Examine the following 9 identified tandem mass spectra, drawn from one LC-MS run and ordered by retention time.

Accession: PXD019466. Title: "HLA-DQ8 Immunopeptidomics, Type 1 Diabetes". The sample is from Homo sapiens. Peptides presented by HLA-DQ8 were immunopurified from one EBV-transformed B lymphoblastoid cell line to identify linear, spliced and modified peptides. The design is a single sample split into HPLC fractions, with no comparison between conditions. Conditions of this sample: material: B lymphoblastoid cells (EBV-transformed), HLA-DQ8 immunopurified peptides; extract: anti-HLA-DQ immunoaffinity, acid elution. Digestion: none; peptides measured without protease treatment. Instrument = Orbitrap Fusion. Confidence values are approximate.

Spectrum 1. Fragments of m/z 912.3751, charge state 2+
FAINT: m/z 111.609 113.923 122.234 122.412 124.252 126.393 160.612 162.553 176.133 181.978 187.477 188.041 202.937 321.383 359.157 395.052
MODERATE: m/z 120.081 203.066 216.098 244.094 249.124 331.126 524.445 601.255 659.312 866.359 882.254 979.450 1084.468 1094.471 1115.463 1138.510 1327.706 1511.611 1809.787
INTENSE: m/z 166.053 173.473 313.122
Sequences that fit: {"SDSQDLGQHGLEEDFM(+15.99)": "90%"}
Peak labels: 120.081 -> imm. F; 166.053 -> y1; 203.066 -> b2; 249.124 -> y2-CH4SO; 313.122 -> y2; 331.126 -> int. DSQ; 1138.510 -> b11; 1511.611 -> b14

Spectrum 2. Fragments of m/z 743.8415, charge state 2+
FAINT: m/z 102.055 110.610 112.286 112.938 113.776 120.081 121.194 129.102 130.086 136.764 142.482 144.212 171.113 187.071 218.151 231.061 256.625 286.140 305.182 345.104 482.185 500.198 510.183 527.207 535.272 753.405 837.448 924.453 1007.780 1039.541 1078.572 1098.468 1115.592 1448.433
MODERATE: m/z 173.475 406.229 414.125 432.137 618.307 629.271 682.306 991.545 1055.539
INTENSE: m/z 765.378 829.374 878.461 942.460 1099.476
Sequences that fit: {"DDNSLLFM(+15.99)ETSAK": "99%"}
Peak labels: 102.055 -> imm. E; 120.081 -> imm. F; 129.102 -> y1-H2O; 130.086 -> y1-NH3; 218.151 -> y2; 231.061 -> b2; 305.182 -> y3; 345.104 -> b3; 406.229 -> y4; 414.125 -> b4-H2O; 432.137 -> b4; 527.207 -> b5-H2O; 535.272 -> y5; 618.307 -> y6-CH4SO; 682.306 -> y6; 765.378 -> y7-CH4SO; 829.374 -> y7; 878.461 -> y8-CH4SO; 924.453 -> y8-H2O; 942.460 -> y8; 991.545 -> y9-CH4SO; 1055.539 -> y9; 1078.572 -> y10-CH4SO

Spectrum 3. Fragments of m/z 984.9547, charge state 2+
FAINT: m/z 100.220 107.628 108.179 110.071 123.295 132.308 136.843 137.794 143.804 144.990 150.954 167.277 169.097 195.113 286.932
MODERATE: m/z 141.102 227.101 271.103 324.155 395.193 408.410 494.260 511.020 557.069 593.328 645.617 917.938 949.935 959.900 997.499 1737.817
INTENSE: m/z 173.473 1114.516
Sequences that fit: {"APPEVVM(+15.99)DPALAAQYEHD": "90%"}
Peak labels: 110.071 -> imm. H; 141.102 -> a2; 169.097 -> b2; 195.113 -> int. PP; 227.101 -> int. PE; 271.103 -> y2; 324.155 -> int. PPE; 395.193 -> b4; 494.260 -> b5; 593.328 -> b6; 1114.516 -> y10

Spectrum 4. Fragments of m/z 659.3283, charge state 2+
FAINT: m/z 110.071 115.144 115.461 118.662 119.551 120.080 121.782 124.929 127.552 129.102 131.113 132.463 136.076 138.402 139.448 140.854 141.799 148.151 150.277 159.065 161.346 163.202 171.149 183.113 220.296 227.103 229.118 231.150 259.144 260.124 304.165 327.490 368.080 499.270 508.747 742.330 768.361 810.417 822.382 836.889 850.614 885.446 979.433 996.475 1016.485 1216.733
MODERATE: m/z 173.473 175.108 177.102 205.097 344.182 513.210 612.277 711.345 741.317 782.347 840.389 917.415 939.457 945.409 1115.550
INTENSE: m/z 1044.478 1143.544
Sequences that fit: {"GFVEPDHYVVVG": "98%"}
Peak labels: 110.071 -> imm. H; 120.080 -> imm. F; 136.076 -> imm. Y; 175.108 -> y2; 177.102 -> a2; 205.097 -> b2; 227.103 -> int. EP; 229.118 -> int. VE; 304.165 -> b3; 513.210 -> int. PDHY; 612.277 -> int. PDHYV; 711.345 -> int. PDHYVV; 782.347 -> b7; 885.446 -> y8; 917.415 -> a8; 945.409 -> b8; 996.475 -> y9-H2O; 1016.485 -> a9; 1044.478 -> b9; 1115.550 -> a10; 1143.544 -> b10

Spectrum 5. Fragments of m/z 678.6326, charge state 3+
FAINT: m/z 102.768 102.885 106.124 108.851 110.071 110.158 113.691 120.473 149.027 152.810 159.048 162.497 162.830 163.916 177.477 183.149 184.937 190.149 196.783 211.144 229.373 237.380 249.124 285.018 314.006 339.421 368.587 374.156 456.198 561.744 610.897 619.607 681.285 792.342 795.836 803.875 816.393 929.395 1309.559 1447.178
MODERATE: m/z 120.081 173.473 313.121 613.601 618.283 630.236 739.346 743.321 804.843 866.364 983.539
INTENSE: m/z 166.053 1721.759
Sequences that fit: {"LPSDSQDLGQHGLEEDFM(+15.99)": "90%"}
Peak labels: 110.071 -> imm. H; 120.081 -> imm. F; 166.053 -> y1; 183.149 -> a2; 211.144 -> b2; 249.124 -> y2-CH4SO; 313.121 -> y2; 618.283 -> b12²⁺; 630.236 -> int. PSDSQD; 739.346 -> b14²⁺; 743.321 -> b7; 792.342 -> y7-CH4SO; 803.875 -> b15²⁺; 929.395 -> y8-CH4SO; 1721.759 -> b16

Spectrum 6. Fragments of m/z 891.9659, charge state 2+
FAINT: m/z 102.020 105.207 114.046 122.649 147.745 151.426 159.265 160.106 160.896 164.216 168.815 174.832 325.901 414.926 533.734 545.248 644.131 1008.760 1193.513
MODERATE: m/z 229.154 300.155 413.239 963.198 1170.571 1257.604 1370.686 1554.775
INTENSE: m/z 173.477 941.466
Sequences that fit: {"ADLLLSTQPGREEGSPL": "90%"}
Peak labels: 229.154 -> y2; 300.155 -> b3; 413.239 -> b4; 941.466 -> y9; 1170.571 -> y11; 1257.604 -> y12; 1370.686 -> y13; 1554.775 -> b15

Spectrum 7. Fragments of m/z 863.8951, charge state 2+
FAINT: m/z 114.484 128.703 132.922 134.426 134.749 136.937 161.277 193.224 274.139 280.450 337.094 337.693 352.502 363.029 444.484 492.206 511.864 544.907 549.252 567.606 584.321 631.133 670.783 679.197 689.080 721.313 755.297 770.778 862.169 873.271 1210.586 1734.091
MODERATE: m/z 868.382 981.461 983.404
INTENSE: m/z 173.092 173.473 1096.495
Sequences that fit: {"IPDEEHFIDIEDTPG": "90%"}
Peak labels: 173.092 -> y2; 274.139 -> y3; 721.313 -> b6; 755.297 -> int. PDEEHF; 868.382 -> b7; 981.461 -> b8; 1096.495 -> b9

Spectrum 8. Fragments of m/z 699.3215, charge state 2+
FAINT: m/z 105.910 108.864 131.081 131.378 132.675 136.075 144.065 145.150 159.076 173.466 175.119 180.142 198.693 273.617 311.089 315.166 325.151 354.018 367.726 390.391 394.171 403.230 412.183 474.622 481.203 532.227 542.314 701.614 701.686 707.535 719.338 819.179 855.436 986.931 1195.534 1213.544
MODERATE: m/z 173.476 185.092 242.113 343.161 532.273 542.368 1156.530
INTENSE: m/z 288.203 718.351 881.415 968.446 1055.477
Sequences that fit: {"(+42.01)-AAGTSSYWEDLR": "99%"}
Peak labels: 131.081 -> int. GT-CO; 136.075 -> imm. Y; 159.076 -> int. GT; 175.119 -> y1; 185.092 -> b2; 242.113 -> b3; 288.203 -> y2; 315.166 -> a4; 325.151 -> b4-H2O; 343.161 -> b4; 403.230 -> y3; 412.183 -> b5-H2O; 532.273 -> y4; 718.351 -> y5; 881.415 -> y6; 968.446 -> y7; 1055.477 -> y8; 1156.530 -> y9; 1195.534 -> y10-H2O; 1213.544 -> y10

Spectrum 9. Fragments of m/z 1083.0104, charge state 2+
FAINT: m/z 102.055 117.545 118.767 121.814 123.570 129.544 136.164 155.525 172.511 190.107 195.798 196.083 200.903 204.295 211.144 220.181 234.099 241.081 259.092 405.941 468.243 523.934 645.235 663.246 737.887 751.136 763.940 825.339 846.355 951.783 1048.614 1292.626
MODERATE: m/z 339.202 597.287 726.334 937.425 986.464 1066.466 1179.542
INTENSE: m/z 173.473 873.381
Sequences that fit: {"(-17.03)-QPKNEEDIEIIPIQEEEE": "90%"}
Peak labels: 102.055 -> imm. E; 211.144 -> int. IP; 259.092 -> y2-H2O; 339.202 -> int. PIQ; 468.243 -> int. PIQE; 597.287 -> int. PIQEE; 645.235 -> y5-H2O; 663.246 -> y5; 726.334 -> int. PIQEEE; 873.381 -> y7; 937.425 -> b8; 986.464 -> y8; 1066.466 -> b9; 1179.542 -> b10; 1292.626 -> b11